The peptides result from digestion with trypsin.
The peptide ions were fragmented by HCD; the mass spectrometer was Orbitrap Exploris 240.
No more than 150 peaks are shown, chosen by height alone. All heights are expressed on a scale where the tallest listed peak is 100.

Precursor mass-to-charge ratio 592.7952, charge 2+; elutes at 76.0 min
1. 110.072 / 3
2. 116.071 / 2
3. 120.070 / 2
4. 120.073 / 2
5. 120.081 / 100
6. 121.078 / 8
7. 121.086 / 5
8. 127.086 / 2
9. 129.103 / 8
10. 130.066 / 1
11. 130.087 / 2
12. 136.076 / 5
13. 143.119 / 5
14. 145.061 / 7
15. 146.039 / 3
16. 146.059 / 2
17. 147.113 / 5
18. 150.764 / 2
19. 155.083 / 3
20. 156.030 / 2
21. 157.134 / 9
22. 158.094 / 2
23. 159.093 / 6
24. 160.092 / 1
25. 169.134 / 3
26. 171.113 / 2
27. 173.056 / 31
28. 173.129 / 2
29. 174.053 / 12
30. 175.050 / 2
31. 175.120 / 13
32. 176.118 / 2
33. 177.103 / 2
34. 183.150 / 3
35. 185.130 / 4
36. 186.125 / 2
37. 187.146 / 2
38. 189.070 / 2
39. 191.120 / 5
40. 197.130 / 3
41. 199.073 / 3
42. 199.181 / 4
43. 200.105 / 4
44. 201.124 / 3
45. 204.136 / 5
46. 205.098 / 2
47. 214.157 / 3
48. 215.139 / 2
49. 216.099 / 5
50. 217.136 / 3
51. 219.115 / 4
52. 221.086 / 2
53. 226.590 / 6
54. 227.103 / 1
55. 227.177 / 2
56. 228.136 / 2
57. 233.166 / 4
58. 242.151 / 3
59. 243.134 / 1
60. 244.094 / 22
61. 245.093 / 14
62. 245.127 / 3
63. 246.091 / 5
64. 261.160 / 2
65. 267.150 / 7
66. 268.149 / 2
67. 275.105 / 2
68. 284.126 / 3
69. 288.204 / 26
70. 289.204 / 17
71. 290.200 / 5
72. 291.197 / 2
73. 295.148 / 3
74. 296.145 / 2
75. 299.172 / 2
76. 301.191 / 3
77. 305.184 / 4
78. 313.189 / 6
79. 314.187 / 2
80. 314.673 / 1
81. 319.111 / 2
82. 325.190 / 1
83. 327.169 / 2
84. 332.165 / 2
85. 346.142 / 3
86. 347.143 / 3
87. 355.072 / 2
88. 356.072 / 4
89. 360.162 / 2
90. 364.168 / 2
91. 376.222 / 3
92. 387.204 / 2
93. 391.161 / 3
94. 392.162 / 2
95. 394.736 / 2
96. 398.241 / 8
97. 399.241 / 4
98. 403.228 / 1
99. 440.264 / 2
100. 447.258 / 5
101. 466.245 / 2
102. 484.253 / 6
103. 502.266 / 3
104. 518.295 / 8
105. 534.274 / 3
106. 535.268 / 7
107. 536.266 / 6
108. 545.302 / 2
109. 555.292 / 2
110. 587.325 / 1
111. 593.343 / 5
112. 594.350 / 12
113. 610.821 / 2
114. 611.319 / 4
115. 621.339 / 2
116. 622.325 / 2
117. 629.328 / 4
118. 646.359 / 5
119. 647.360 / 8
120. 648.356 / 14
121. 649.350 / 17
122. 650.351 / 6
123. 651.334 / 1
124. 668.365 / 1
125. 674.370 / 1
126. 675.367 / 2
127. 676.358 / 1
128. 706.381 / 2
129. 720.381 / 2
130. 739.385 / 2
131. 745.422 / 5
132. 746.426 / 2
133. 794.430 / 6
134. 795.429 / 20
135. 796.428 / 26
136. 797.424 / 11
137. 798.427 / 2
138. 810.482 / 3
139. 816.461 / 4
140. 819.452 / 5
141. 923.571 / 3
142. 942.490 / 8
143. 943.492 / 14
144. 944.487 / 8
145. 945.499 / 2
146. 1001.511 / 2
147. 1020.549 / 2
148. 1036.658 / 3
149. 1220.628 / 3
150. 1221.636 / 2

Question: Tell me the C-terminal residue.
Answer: R, that is, arginine.

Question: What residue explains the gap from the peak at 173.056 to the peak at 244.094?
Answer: gap=71.038; residue=alanine (A); residue mass=71.037

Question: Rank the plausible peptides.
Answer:
* DGAFFLMDLR - high

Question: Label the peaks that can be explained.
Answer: F immonium 120.081 | F immonium M+1 121.086 | a2 145.061 | y1-NH3 158.094 | b2 173.056 | y1 175.120 | a3 216.099 | b3 244.094 | y2 288.204 | LMD internal 360.162 | b4 391.161 | y3 403.228 | y4 534.274 | y5 647.360 | y6 794.430

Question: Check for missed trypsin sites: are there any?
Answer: No, none.

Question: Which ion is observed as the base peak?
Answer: The ion observed at m/z 120.081 is F immonium. It represents the immonium ion of phenylalanine.

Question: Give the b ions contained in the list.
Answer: b2, b3 and b4.

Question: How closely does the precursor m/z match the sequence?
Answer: The m/z calculates to 592.7921, so the error is +5.3 ppm.